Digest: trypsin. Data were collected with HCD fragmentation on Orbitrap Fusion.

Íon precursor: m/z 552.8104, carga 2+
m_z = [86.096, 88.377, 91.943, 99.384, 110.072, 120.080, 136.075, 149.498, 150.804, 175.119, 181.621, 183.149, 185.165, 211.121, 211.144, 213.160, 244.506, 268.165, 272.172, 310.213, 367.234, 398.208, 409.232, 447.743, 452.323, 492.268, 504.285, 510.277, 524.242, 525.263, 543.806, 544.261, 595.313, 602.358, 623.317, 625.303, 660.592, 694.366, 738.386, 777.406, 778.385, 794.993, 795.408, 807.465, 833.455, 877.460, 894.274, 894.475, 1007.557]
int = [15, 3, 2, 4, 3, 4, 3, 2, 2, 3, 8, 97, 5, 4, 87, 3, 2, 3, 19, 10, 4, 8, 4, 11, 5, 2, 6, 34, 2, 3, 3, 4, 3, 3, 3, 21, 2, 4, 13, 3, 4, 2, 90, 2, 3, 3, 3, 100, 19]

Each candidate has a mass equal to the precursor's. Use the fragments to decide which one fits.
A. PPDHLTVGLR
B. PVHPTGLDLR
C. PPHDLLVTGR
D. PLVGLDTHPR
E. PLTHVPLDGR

D, i.e. PLVGLDTHPR.

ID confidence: 99%
Fragment assignments: [(86.10, "immonium L/I"), (110.07, "immonium H"), (175.12, "y1"), (183.15, "a2"), (185.17, "internal-LV-CO"), (211.14, "b2"), (213.16, "internal-LV"), (272.17, "y2"), (310.21, "b3"), (367.23, "b4"), (398.21, "y7²⁺"), (409.23, "y3"), (447.74, "y8²⁺"), (492.27, "y4-H2O"), (504.29, "y9²⁺"), (510.28, "y4"), (543.81, "p-H2O²⁺"), (625.30, "y5"), (738.39, "y6"), (777.41, "y7-H2O"), (778.39, "y7-NH3"), (795.41, "y7"), (833.46, "b8"), (877.46, "y8-NH3"), (894.48, "y8"), (1007.56, "y9")]